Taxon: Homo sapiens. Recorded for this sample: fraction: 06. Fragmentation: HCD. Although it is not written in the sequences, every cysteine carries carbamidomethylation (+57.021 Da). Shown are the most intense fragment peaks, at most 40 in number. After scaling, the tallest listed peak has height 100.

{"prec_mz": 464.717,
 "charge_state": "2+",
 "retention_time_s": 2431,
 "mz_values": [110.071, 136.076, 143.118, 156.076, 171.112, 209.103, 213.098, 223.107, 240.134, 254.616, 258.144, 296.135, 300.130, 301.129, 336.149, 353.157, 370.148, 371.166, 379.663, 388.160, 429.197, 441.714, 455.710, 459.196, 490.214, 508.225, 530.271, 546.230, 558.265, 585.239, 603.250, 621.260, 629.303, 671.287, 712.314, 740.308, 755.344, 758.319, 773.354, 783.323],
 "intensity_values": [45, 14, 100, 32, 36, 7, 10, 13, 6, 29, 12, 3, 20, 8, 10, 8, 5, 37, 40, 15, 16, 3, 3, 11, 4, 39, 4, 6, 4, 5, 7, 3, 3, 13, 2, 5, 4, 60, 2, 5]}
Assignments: 156.08 is y1 +H, 213.10 is y2 +G, 300.13 is y3 +S, 371.17 is y4 +A, 508.23 is y5 +H, 254.62 is y5++, 671.29 is y6 +Y, 336.15 is y6++, 758.32 is y7 +S, 379.66 is y7++, 429.20 is y8++ +V, 171.11 is b2 +AV, 258.14 is b3 +S, 558.27 is b5 +YH, 629.30 is b6 +A, 773.35 is b8 +SG, 353.16 is y4-H2O, 490.21 is y5-H2O, 740.31 is y7-H2O, 240.13 is b3-H2O, 755.34 is b8-H2O, 143.12 is a2, 530.27 is a5, 455.71 is precursor-H2O++, 209.10 is internal HA, 296.14 is internal HAS, 301.13 is internal YH, 370.15 is internal SYH-H2O, 388.16 is internal SYH, 459.20 is internal SYHA, 110.07 is immonium H, 136.08 is immonium Y
Sequence: AVSYHASGH, confident
Modified residues: none; Elemental formula: C40H57N13O13; Monoisotopic mass: 927.4199 Da; Explained intensity: 93%; From protein: Claudin-18 (CLDN18, P56856); Position in protein: 208-216